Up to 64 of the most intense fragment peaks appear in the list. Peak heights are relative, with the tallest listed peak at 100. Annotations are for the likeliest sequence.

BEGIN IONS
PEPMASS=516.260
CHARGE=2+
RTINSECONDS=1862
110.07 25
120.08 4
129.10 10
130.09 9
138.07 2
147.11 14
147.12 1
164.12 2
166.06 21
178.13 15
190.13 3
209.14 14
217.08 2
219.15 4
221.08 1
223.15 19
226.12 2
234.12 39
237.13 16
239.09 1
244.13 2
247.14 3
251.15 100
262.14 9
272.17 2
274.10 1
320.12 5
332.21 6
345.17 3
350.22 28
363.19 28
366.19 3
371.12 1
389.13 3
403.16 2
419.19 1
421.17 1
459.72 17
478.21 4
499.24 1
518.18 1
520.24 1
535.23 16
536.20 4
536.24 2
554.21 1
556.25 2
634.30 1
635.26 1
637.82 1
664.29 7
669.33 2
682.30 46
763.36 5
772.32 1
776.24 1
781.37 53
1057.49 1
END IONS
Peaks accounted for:
y1: 147.11
y2: 262.14
y3: 363.19
y4: 478.21
y5: 535.23
y6: 682.30
y7: 781.37
y8(2+): 459.72
b2: 251.15
b3: 350.22
b6: 669.33
y1-H2O: 129.10
y1-NH3: 130.09
y2-H2O: 244.13
y3-H2O: 345.17
y6-H2O: 664.29
y7-H2O: 763.36
b3-H2O: 332.21
a2: 223.15
int HV-CO: 209.14
int DT: 217.08
int VF-CO: 219.15
int HV: 237.13
int VF: 247.14
int GDT: 274.10
int FGD: 320.12
int GDTD: 389.13
int VFGD: 419.19
int FGDT: 421.17
immonium H: 110.07
immonium F: 120.08
Best hit: LHVFGDTDK
Probability correct: 99%
Also possible: none
PTMs: none; Formula: C46H70N12O15; Protein match: Esterase OVCA2 (OVCA2, Q8WZ82); Taxon: Homo sapiens; Precursor neutral mass: 1030.505 Da

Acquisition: Sample: Homo sapiens. Tandem mass spectra were obtained by HCD.